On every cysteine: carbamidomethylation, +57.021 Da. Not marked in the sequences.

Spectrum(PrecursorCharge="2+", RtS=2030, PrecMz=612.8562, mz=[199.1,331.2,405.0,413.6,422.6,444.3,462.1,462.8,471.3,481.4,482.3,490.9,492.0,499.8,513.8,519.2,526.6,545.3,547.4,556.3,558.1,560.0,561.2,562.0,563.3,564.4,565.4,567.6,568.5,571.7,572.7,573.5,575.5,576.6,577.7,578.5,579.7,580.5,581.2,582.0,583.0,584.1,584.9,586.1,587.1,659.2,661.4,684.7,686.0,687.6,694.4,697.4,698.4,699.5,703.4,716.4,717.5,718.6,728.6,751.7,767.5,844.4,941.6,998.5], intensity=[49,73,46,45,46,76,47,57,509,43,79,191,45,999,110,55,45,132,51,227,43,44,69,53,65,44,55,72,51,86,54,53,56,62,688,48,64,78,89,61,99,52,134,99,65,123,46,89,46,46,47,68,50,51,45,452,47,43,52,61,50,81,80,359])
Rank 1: ILGPQGNTIK(+27.99)R (confidence 0.80); alternatively ILGPQGNT(+27.99)IKR (confidence 0.05)
Positional isomers that this scan does not fully resolve.
Neutral mass: 1223.698 Da
Explained peaks (first sequence):
* 499.8 = y(9)^2+
* 471.3 = y(8)^2+
* 716.4 = y(6)
* 998.5 = y(9)
* 556.3 = y(10)^2+
* 490.9 = y(9)-H2O^2+
* 545.3 = y(4)
* 659.2 = y(5)
* 844.4 = y(7)
* 444.3 = y(3)
* 331.2 = y(2)
* 199.1 = a(2)
* 717.5 = y(6) M+1

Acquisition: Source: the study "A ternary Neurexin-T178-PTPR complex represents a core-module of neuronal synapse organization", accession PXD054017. The study covers Mus musculus and Rattus norvegicus. Experimental condition: material: brain membrane fraction; treatment: affinity purification with anti-GBRG2; method: Orbitrap Elite, CID top10. Cleaved with trypsin. Fragment masses are of low resolution, good to about 0.5 m/z.